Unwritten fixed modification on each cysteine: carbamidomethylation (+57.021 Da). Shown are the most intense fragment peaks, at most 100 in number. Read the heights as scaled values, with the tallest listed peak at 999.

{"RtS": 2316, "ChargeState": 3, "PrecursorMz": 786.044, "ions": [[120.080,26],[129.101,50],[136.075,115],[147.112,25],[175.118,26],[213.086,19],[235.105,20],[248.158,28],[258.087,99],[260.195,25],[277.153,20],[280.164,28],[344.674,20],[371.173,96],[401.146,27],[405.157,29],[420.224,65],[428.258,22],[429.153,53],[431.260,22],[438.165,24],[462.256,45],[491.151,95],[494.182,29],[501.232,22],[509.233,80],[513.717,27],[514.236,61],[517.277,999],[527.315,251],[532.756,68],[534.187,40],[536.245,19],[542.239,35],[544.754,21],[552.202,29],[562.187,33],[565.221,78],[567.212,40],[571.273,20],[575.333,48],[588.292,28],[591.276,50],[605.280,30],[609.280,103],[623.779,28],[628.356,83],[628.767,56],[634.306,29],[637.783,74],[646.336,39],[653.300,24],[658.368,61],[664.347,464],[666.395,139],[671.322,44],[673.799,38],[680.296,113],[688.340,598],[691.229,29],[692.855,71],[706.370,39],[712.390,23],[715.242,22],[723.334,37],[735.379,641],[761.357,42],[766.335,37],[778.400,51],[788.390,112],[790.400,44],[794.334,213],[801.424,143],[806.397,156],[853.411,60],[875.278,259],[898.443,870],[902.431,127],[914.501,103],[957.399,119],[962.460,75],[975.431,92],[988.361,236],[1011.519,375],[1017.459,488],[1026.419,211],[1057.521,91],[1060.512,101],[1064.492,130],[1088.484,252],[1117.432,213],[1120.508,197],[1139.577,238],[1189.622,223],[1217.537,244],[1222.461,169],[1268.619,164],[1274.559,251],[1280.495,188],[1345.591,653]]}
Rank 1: KLEGVTCNDAEGALYAFPCIK
ID confidence: 99%
PTMs: only the fixed ones
Molecular formula: C103H162N26O33S2
Calculated monoisotopic mass: 2355.1239 Da
Bonds covered: 16 of 20
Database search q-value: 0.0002
Measured neutral mass: 2355.110 Da
Residues the ladder does not order: K1-V5
Ion assignments:
120.080	immonium F
129.101	y1-H2O
136.075	immonium Y
147.112	y1
235.105	internal YA
258.087	internal PC
260.195	y2
277.153	internal LY
371.173	internal PCI
405.157	internal FPC
420.224	y3
491.151	internal TCND
509.233	b9^2
517.277	y4
527.315	b5
536.245	b10-NH3^2
544.754	b10^2
628.356	b6
637.783	b12^2
664.347	y5
735.379	y6
788.390	b7
898.443	y7
902.431	b8
1011.519	y8
1017.459	b9
1088.484	b10
1139.577	y10
1217.537	b11
1268.619	y11
1274.559	b12
1345.591	b13
Another precursor seems to contribute: HANDELNYCYYLIPCGNIK [z=3] - y4 431.260, b5 567.212, b6 680.296, y6 688.340, b7 794.334, y7 801.424, y8 914.501, b8 957.399, b9 1117.432, b10 1280.495

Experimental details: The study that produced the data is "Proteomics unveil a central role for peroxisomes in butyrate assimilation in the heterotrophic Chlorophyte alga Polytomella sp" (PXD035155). Material from Polytomella sp. SAG 198.80 was analysed. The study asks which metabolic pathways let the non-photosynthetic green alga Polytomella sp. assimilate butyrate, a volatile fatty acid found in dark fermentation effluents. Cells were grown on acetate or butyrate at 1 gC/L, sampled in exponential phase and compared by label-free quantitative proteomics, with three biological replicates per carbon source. The sample: strain: SAG 198.80; material: cells; medium: HAP medium with acetate (1 gC/L); time: exponential growth phase. Digested with trypsin. Instrument = Q Exactive HF.